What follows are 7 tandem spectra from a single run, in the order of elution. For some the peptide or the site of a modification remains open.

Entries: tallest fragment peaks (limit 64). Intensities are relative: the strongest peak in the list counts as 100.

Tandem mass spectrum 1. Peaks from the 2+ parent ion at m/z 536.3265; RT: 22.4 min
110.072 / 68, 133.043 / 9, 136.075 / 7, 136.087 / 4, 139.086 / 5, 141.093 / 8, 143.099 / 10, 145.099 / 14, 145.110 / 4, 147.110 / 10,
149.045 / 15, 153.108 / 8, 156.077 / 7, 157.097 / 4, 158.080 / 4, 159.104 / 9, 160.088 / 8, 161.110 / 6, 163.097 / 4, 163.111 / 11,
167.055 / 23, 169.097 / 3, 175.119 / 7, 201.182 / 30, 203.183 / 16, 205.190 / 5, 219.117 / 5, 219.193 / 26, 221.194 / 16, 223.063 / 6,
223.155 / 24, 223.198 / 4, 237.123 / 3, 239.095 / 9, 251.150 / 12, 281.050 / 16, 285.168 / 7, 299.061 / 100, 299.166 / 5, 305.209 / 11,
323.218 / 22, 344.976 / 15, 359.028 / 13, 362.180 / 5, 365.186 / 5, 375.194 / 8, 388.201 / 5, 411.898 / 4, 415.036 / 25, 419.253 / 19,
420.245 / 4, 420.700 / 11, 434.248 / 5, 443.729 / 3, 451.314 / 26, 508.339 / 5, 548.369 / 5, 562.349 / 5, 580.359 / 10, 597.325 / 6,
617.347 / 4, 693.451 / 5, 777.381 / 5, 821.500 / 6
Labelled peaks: none
Hits: unknown

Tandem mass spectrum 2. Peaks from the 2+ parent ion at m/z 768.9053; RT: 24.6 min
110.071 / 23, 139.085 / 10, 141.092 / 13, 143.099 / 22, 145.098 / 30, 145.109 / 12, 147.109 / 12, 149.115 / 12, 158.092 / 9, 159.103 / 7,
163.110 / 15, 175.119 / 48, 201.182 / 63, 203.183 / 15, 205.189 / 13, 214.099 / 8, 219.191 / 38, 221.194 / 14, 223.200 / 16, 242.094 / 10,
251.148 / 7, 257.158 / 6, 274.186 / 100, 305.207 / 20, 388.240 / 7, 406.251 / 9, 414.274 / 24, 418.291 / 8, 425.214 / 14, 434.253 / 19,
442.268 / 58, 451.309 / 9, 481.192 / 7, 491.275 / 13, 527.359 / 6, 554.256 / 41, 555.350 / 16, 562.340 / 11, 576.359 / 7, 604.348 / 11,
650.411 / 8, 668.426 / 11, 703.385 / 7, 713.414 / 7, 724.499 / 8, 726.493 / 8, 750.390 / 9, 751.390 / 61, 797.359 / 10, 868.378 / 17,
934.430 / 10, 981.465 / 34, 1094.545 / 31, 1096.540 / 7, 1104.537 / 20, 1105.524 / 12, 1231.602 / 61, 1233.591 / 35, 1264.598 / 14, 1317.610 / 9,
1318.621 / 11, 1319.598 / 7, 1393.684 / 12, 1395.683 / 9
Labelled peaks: 175.119 is y1 +R, 425.214 is y3 +SY, 554.256 is y4 +E, 868.378 is y7 +AQD, 981.465 is y8 +I, 1094.545 is y9 +I, 442.268 is b1 +(+304.21)-H, 555.350 is b2 +I, 158.092 is y1-NH3, 414.274 is a1, 527.359 is a2, 110.071 is imm(H)
Hits:
1. (+304.21)-HIIAQDESYR as its M+1 isotope (0.99)

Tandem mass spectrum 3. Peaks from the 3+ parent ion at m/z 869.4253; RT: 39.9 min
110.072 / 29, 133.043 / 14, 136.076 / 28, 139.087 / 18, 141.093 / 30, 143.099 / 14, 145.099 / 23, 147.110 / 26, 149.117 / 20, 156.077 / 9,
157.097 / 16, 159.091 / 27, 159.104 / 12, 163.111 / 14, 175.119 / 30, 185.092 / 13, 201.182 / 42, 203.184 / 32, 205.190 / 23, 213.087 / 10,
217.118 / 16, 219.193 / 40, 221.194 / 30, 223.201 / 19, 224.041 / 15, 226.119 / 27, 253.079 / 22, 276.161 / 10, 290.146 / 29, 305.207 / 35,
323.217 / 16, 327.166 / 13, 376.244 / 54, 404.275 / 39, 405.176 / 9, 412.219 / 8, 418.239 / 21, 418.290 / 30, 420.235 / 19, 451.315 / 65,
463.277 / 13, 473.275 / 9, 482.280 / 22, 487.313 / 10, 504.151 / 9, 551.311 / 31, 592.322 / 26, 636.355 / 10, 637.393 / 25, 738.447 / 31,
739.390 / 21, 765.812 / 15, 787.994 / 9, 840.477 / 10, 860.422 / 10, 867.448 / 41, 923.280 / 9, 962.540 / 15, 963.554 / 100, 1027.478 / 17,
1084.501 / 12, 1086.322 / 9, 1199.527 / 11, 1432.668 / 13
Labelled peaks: 451.315 is y1 +K(+304.21), 637.393 is y2 +W, 738.447 is y3 +T, 963.554 is y5 +PQ, 482.280 is y5++, 376.244 is b1 +(+304.21)-A, 463.277 is b2 +S, 592.322 is b3 +E, 739.390 is b4 +F, 867.448 is b5 +Q, 1027.478 is b6 +C(+57.02), 1084.501 is b7 +G, 1199.527 is b8 +N(+0.98), 473.275 is y5-H2O++, 327.166 is int(PQT), 405.176 is int(EFQ), 133.043 is imm(C(cam)), 159.091 is imm(W)
Hits:
1. (+304.21)-ASEFQC(+57.02)GN(+0.98)GNC(+57.02)IPQTWK(+304.21) (0.98)

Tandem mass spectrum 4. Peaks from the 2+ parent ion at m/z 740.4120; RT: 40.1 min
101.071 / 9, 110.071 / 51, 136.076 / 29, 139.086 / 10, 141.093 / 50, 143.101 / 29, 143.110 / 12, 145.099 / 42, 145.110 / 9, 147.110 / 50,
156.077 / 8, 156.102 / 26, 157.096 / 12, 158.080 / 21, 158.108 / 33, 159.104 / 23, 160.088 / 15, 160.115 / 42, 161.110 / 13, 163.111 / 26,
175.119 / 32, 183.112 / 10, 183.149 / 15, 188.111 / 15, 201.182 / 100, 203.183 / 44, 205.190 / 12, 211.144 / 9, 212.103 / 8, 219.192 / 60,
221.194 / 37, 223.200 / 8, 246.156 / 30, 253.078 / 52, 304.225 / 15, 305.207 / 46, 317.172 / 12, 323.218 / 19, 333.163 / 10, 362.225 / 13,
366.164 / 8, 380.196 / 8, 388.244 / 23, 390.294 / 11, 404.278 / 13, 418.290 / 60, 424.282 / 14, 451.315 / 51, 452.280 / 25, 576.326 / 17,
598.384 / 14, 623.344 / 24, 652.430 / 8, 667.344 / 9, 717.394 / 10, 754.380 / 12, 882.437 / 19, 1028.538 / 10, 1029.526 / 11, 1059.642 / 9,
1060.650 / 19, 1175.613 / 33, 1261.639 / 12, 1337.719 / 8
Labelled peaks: 451.315 is y1 +K(+304.21), 598.384 is y2 +F, 1028.538 is y6, 452.280 is b1 +(+304.21)-F, 623.344 is b3 +GN, 754.380 is b4 +M, 882.437 is b5 +Q, 1029.526 is b6 +F, 424.282 is a1, 101.071 is imm(Q)
Hits:
1. (+304.21)-FGNMQFK(+304.21) (0.60)

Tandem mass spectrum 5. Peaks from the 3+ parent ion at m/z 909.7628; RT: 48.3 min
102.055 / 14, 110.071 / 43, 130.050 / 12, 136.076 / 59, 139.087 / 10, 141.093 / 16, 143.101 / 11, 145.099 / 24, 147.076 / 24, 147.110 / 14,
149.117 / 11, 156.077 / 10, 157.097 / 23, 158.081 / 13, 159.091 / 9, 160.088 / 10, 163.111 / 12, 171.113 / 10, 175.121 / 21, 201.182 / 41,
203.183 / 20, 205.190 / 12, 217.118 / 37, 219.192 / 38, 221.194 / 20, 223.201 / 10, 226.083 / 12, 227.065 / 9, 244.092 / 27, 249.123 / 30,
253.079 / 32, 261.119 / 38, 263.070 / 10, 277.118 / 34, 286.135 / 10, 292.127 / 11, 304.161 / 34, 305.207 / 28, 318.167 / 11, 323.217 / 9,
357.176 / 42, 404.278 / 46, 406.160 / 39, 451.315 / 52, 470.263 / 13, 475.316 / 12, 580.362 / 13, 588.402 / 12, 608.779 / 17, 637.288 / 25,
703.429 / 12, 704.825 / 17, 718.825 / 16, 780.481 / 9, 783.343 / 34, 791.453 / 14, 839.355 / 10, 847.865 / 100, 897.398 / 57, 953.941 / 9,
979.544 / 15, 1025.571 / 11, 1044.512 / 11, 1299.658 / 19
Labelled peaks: 147.076 is y1 +Q, 261.119 is y2 +N, 1044.512 is b7, 608.779 is b9++ +GD, 637.288 is b10++ +G, 718.825 is b11++ +Y, 783.343 is b12++ +E, 847.865 is b13++ +E, 897.398 is b14++ +V, 953.941 is b15++ +I, 130.050 is y1-NH3, 244.092 is y2-NH3, 292.127 is int(AGY), 102.055 is imm(E), 110.071 is imm(H), 136.076 is imm(Y)
Hits:
1. (+304.21)-MAHGDLDGDGYEEVIVAGYAVNQ (0.90)

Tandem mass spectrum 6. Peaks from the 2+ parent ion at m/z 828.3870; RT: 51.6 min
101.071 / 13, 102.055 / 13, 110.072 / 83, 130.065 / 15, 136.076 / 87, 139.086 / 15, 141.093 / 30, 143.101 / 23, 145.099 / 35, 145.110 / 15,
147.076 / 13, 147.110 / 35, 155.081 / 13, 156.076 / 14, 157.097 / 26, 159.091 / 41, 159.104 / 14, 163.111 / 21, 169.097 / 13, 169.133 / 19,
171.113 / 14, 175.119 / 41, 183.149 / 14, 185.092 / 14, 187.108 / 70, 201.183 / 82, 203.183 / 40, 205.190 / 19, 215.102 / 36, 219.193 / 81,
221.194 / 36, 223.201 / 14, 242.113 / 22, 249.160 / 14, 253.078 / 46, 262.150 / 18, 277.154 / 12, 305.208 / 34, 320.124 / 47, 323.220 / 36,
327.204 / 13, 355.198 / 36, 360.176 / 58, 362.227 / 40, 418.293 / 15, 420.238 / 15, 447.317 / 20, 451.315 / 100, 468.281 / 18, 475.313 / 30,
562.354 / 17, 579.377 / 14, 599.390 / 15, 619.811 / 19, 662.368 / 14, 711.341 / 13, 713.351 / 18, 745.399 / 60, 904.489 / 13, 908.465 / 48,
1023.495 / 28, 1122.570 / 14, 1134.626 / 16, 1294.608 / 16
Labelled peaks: 175.119 is y1 +R, 262.150 is y2 +S, 745.399 is y6, 908.465 is y7 +Y, 1023.495 is y8 +D, 1122.570 is y9 +V, 1294.608 is y11 +GD, 215.102 is b2 +DV, 187.108 is a2, 320.124 is int(FGD), 136.076 is imm(Y), 159.091 is imm(W)
Hits:
1. DVFGDVDYPTWVSR (0.99)

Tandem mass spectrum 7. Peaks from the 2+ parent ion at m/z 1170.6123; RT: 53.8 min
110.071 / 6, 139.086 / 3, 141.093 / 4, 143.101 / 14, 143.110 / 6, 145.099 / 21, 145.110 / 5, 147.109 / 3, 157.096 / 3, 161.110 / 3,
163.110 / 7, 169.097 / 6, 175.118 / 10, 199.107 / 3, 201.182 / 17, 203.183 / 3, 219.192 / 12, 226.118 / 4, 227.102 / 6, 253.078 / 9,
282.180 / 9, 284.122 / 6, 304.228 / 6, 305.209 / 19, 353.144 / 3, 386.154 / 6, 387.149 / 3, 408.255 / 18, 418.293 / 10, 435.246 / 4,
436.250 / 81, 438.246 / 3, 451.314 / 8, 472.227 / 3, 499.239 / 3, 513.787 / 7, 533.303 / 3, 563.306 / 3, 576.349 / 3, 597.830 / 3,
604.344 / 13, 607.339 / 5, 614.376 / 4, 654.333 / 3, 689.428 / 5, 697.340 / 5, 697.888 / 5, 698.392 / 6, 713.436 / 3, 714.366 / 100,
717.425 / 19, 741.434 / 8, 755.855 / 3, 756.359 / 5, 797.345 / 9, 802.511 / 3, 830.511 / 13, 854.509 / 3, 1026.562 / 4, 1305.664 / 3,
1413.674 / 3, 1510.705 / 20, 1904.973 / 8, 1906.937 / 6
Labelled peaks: 175.118 is y1 +R, 714.366 is y5, 1413.674 is y11, 1510.705 is y12 +P, 755.855 is y12++, 1904.973 is y16, 436.250 is b1 +(+304.21)-M, 533.303 is b2 +P, 604.344 is b3 +A, 717.425 is b4 +L, 830.511 is b5 +L, 472.227 is y3-NH3, 697.340 is y5-NH3, 408.255 is a1, 576.349 is a3, 689.428 is a4, 802.511 is a5, 169.097 is int(PA), 199.107 is int(PE-CO), 226.118 is int(PQ), 227.102 is int(PE), 282.180 is int(PAL), 305.209 is whole tag, 756.359 is y12++ isotope
Hits:
1. (+304.21)-MPALLPPEVQMDPQWQR (0.99)

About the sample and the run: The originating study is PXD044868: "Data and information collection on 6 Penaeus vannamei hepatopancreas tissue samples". The sample is from Penaeus vannamei. Experimental condition: material: hepatopancreas; treatment: white spot syndrome virus infection; time: 12 h post infection. The sample was digested using trypsin. The data come from Q Exactive HF.